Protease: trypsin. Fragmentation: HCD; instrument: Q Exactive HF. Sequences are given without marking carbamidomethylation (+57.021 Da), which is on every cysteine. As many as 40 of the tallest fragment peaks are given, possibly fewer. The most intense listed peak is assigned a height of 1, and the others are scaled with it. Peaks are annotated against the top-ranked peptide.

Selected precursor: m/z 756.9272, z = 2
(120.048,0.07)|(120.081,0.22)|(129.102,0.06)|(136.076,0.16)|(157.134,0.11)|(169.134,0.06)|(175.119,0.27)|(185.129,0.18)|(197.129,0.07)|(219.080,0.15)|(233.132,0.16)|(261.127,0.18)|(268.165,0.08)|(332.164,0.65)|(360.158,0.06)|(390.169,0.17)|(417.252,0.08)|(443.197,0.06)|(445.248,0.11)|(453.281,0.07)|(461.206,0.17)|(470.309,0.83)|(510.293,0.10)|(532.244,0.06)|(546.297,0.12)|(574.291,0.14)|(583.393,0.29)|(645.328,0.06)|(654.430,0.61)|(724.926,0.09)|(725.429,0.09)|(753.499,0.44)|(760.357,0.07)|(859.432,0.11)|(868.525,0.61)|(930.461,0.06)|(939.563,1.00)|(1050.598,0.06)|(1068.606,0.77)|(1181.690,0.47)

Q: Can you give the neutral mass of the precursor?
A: With 1.00728 as the proton mass, (m/z − 1.00728) × 2 = 1511.840 Da.

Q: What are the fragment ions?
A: y9 (939.563), y4 (470.309), y10 (1068.606), b3 (332.164), y6 (654.430), y8 (868.525), y11 (1181.690), y7 (753.499), y5 (583.393), y1 (175.119), internal M[Oxidation]L (261.127), b2 (185.129), internal AM[Oxidation]LE (461.206), internal M[Oxidation]LE (390.169), internal M[Oxidation]L-28 (233.132), internal AM[Oxidation] (219.080), b5 (574.291), a5 (546.297), b4 (445.248), a2 (157.134), b5-64 (510.293), prec-64^2 iso1 (725.429), prec-64^2 (724.926), b3-64 (268.165), a4 (417.252), internal PV (197.129), b7 (760.357), y4-17 (453.281), internal PV-28 (169.134), y10-18 (1050.598), b6 (645.328), b9 (930.461)

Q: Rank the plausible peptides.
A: LAM[Oxidation]LEADVALPVVR, probability 99%

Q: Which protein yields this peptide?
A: Signal recognition particle protein (ffh, Q0K6Q5), residues 36 to 49.